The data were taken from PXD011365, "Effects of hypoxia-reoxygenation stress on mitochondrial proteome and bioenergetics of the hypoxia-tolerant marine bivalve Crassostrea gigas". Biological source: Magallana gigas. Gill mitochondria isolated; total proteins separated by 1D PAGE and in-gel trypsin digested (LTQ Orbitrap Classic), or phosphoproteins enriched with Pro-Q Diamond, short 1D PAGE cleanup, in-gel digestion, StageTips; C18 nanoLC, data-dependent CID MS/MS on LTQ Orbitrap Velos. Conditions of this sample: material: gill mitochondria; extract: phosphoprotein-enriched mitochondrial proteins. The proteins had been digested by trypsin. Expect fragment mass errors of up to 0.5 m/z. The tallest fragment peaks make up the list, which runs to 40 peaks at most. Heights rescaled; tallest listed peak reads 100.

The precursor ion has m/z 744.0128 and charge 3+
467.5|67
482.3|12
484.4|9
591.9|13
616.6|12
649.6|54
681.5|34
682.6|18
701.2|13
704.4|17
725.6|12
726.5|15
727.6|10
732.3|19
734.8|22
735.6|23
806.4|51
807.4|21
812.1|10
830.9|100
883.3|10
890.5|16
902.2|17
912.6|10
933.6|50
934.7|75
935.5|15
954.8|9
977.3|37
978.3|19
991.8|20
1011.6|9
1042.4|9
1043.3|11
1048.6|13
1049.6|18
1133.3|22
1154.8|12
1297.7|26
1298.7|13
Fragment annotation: 933.6 -> y8 | 467.5 -> y8^2+ | 1048.6 -> y9 +D | 732.3 -> y13^2+ | 991.8 -> y17^2+ | 591.9 -> b10^2+ | 1297.7 -> b11 +D | 649.6 -> b11^2+ | 1042.4 -> b18^2+ | 812.1 -> b14-18^2+ | 912.6 -> b16-18^2+ | 1298.7 -> b11 iso1
Top hit: TFEFKDVSDLDPDMSNIEK 0.90
Elemental formula: C97H148N22O36S | Mass error: +0.8 ppm | Matched intensity: 32% | Backbone bonds with an ion: 5 of 18 | Order not shown by the fragments: T1-F2, E3-D6, V7-L10, P12-E18